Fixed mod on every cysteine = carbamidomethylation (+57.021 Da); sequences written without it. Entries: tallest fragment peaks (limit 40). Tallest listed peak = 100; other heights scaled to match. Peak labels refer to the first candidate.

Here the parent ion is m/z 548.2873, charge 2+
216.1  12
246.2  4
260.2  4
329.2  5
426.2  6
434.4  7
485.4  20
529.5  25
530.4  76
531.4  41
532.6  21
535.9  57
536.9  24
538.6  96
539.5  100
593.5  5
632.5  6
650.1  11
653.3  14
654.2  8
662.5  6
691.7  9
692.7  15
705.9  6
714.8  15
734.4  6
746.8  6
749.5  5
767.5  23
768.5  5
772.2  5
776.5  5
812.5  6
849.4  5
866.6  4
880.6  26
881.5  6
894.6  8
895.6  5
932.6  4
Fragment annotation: 260.2 (y2), 653.3 (y5), 767.5 (y6), 880.6 (y7), 216.1 (b2), 329.2 (b3), 749.5 (y6-H2O), 426.2 (b4-NH3), 932.6 (b8-NH3), 539.5 (precursor-H2O^2), 654.2 (y5+i), 768.5 (y6+i), 881.5 (y7+i)
Sequence: TNLNTYEIK, very likely, 95%
Modifications: none; Precursor mass error: -0.7 ppm; Explained intensity: 31%; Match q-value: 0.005; Neutral mass: 1094.560 Da; Residues whose order the peaks leave open: T1-N2, T5-E7, I8-K9

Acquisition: Species of origin: Arabidopsis thaliana. Peptides were produced with trypsin as the protease. The instrument in this experiment was LTQ Orbitrap Velos. Low-resolution MS/MS; allow 0.5 m/z on fragment masses.